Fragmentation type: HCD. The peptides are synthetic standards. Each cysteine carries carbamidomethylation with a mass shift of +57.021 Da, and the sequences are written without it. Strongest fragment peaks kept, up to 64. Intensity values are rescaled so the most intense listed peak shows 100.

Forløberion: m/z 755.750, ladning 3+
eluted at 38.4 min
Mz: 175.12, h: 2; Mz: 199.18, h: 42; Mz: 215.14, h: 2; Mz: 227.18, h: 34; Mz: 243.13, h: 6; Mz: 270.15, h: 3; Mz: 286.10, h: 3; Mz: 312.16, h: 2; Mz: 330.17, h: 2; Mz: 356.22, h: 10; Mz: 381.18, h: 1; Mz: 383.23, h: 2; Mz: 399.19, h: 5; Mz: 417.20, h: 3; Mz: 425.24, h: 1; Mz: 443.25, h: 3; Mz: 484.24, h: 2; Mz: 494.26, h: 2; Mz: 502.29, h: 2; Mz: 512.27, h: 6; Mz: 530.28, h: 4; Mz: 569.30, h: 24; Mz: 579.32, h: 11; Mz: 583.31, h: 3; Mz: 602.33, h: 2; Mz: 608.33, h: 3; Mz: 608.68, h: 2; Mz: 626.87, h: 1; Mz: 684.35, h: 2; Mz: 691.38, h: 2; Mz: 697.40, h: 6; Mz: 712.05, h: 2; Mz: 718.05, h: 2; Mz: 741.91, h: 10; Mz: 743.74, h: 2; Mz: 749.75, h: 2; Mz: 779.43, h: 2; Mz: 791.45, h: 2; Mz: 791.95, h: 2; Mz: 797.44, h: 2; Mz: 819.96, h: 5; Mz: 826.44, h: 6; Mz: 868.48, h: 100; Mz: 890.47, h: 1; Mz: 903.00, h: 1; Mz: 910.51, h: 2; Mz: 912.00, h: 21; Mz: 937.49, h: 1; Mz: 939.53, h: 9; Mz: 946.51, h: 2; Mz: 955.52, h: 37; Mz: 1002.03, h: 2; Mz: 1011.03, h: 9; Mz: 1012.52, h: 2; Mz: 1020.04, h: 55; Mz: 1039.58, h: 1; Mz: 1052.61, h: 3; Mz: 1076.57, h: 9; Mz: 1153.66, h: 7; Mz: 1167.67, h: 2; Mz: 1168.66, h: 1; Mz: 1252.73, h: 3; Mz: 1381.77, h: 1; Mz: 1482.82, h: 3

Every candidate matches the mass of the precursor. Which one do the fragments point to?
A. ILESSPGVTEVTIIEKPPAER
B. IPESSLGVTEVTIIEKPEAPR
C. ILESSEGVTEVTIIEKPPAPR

A, that is, ILESSPGVTEVTIIEKPPAER. Match counts for b and y ions: 25 for A, 17 for B and 10 for C.

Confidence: 0.99
Labelled peaks: 175.12 is y1, 199.18 is a2, 215.14 is internal TI, 227.18 is b2, 243.13 is internal LE, 312.16 is internal LES-H2O, 330.17 is internal LES, 356.22 is b3, 417.20 is internal LESS, 425.24 is b4-H2O, 443.25 is b4, 484.24 is internal PGVTE, 502.29 is a5, 512.27 is b5-H2O, 530.28 is b5, 569.30 is y5, 583.31 is internal PGVTEV, 626.87 is y11++, 684.35 is b7, 691.38 is y12++, 697.40 is y6, 718.05 is y20+++, 741.91 is y13++, 749.75 is precursor-H2O+++, 791.45 is y14++, 791.95 is y14++ M+1, 819.96 is y15++, 826.44 is y7, 868.48 is y16++, 903.00 is y17-H2O++, 912.00 is y17++, 939.53 is y8, 946.51 is y18-H2O++, 955.52 is y18++, 1011.03 is y19-H2O++, 1020.04 is y19++, 1052.61 is y9, 1076.57 is y20++, 1153.66 is y10, 1252.73 is y11, 1381.77 is y12, 1482.82 is y13